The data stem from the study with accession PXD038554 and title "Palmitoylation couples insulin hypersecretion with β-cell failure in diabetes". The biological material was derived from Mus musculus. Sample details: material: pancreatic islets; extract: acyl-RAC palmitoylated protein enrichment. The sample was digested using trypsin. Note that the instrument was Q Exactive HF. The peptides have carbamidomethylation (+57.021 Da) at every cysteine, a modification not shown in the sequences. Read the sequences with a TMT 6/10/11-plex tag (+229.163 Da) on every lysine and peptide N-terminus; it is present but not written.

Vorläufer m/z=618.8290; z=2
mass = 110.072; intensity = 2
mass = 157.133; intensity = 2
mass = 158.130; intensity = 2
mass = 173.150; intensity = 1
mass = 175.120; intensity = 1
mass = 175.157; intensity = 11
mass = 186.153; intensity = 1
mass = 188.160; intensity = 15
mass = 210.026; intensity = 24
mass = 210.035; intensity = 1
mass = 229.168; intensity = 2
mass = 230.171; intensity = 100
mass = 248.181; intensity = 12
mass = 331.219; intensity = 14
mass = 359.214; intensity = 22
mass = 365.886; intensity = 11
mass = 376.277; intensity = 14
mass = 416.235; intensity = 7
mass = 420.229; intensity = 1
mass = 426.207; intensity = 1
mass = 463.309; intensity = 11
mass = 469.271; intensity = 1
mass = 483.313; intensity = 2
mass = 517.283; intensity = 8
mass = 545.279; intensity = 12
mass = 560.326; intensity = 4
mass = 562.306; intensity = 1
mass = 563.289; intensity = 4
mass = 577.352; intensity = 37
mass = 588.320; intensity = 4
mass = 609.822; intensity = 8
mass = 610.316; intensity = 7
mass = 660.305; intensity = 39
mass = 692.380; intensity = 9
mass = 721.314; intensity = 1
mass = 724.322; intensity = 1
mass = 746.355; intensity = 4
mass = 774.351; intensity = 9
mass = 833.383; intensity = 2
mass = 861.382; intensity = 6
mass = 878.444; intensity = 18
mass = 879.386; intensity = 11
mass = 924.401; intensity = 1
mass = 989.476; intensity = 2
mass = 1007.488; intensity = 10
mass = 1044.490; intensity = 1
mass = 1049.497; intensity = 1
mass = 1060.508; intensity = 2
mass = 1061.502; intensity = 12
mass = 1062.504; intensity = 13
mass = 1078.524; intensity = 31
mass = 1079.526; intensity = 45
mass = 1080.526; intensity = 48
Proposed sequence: EGEDNSK
Certainty: very strong
Mods: only the fixed ones
Molecular formula: C45[13C]8H87N11[15N]2O20
Calculated mass: 1235.6399 Da
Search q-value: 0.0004
Precursor neutral mass: 1235.643 Da
Peaks accounted for:
mz,ion
230.171,tag ion
331.219,a1
359.214,b1
376.277,y1
416.235,b2
463.309,y2
517.283,a3
545.279,b3
560.326,y3-NH3
577.352,y3
609.822,p-H2O++
610.316,p-NH3++
660.305,b4
692.380,y4
746.355,a5
774.351,b5
833.383,a6
861.382,b6
878.444,y6